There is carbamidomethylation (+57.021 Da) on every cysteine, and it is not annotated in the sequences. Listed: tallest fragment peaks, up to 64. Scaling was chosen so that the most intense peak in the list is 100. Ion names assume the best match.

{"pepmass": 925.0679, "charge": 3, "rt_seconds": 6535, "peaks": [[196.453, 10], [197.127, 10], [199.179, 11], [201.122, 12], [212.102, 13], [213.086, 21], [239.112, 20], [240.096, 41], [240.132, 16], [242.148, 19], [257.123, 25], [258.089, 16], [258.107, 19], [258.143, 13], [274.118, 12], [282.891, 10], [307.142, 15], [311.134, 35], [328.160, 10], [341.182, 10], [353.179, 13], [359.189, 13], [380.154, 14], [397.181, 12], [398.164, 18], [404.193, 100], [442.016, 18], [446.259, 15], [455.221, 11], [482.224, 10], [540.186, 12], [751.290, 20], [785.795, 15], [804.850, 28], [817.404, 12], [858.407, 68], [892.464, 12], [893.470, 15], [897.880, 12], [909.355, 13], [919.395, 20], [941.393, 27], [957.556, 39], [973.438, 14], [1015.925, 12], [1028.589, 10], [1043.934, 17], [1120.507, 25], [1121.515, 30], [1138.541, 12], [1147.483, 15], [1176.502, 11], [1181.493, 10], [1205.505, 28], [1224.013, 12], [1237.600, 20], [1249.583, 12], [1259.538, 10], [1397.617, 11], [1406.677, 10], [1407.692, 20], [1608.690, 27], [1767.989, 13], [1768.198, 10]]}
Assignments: int. PN 212.102 | int. PD 213.086 | b2-H2O 239.112 | b2-NH3 240.096 | b2 257.123 | int. PC 258.089 | y2 307.142 | b3-NH3 311.134 | b3 328.160 | int. KDP 341.182 | b4-H2O 397.181 | b4-NH3 398.164 | y3 404.193 | int. DPNK 455.221 | int. PDFEFD 751.290 | y13²⁺ 804.850 | y7 858.407 | y15²⁺ 897.880 | parent-NH3³⁺ 919.395 | y16²⁺ 941.393 | y8 973.438 | y9 1120.507 | y9 isotope 1121.515 | b11-H2O 1147.483 | b21-H2O²⁺ 1176.502 | y13 1608.690
Peptide: QQASCLGFSGEPDFEFDPNKDPCK
Chance of being right: 0.90
Elemental formula: C119H173N31O42S2; Precursor error: +0.8 ppm; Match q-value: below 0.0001; Taxon: Sparus aurata; Measured neutral mass: 2772.182 Da; Order not fixed by the main ion series: S4-F8, G10-E11, P12-E15, P18-D21, C23-K24

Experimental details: Organism(s): Sparus aurata. The sample: material: skin mucus; treatment: hypoxia. Protein digestion was performed with trypsin. The data come from Q Exactive.